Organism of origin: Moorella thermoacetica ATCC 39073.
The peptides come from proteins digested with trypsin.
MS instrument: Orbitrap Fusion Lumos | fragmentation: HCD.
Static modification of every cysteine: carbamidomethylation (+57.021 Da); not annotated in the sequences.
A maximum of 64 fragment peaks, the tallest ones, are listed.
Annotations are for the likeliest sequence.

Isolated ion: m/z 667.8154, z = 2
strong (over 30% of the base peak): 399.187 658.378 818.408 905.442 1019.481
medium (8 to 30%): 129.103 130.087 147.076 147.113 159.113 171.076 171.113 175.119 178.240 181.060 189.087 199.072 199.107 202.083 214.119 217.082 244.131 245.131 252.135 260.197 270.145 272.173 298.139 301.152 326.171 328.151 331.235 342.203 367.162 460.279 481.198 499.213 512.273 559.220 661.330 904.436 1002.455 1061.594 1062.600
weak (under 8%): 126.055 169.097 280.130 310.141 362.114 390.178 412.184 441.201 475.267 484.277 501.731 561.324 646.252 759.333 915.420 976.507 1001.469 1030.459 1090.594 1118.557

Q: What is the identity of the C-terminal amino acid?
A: Lysine (K).

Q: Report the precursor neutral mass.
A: Take the m/z, subtract 1.00728, multiply what remains by 2, and you get 1333.616 Da.

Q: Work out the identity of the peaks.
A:
m/z 147.113: y1 +K
m/z 260.197: y2 +I
m/z 331.235: y3 +A
m/z 460.279: y4 +E
m/z 561.324: y5 +T
m/z 658.378: y6 +P
m/z 818.408: y7 +C
m/z 905.442: y8 +S
m/z 1019.481: y9 +N
m/z 1118.557: y10 +V
m/z 217.082: b2 +ES
m/z 129.103: y1-H2O
m/z 130.087: y1-NH3
m/z 1001.469: y9-H2O
m/z 1002.455: y9-NH3
m/z 501.731: y9-NH3^2+
m/z 199.072: b2-H2O
m/z 298.139: b3-H2O
m/z 412.184: b4-H2O
m/z 499.213: b5-H2O
m/z 189.087: a2
m/z 171.113: int. PT-CO
m/z 199.107: int. PT
m/z 202.083: int. NS
m/z 214.119: int. VN
m/z 301.152: int. SVN
m/z 310.141: int. PTE-H2O
m/z 328.151: int. PTE
m/z 362.114: int. NSC
m/z 399.187: int. PTEA
m/z 512.273: int. PTEAI

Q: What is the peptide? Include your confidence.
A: ESVNSCPTEAIK
Est. probability: 99%

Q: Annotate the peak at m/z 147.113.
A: m/z 147.113 is due to y1, that is, the last residue (K), charge 1+.

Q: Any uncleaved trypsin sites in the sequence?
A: No.